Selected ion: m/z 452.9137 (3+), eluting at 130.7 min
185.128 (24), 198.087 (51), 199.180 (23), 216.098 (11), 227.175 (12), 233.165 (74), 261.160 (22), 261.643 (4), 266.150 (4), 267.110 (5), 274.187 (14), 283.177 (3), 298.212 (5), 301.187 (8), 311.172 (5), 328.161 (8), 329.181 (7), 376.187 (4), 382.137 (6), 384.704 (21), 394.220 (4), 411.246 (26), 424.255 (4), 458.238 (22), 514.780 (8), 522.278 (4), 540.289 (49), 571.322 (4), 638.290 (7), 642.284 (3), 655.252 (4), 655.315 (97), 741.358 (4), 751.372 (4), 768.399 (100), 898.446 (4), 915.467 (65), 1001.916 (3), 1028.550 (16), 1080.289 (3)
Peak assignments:
mz,ion
274.187,y2 +VR
411.246,y3 +H
540.289,y4 +E
655.315,y5 +D
328.161,y5^2
768.399,y6 +L
384.704,y6^2
915.467,y7 +F
458.238,y7^2
1028.550,y8 +L
514.780,y8^2
571.322,y9^2 +L
216.098,b3 +GSA
329.181,b4 +L
394.220,y3-NH3
522.278,y4-H2O
261.643,y4-H2O^2
638.290,y5-NH3
751.372,y6-NH3
376.187,y6-NH3^2
898.446,y7-NH3
198.087,b3-H2O
311.172,b4-H2O
424.255,b5-H2O
301.187,a4
185.128,AL internal
199.180,LL-CO internal
227.175,LL internal
233.165,LF-CO internal
261.160,LF internal
267.110,EH internal
298.212,ALL internal
382.137,DEH internal
First choice: GSALLFLDEHVR
Posterior probability: 99%
Mods: none | Formula: C61H97N17O18 | Calculated monoisotopic mass: 1355.7197 Da | Precursor mass error: -0.4 ppm | Bond coverage: 8 of 11 | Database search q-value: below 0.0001 | Protein's organism: Chlorobaculum tepidum | Precursor neutral mass: 1355.719 Da

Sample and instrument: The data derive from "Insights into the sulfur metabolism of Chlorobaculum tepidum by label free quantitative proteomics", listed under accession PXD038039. Organism(s): Chlorobaculum tepidum TLS. Experimental condition: material: whole cell lysate; time: 20 hours post incubation. The peptides come from proteins digested with trypsin. Fragmentation was done with HCD.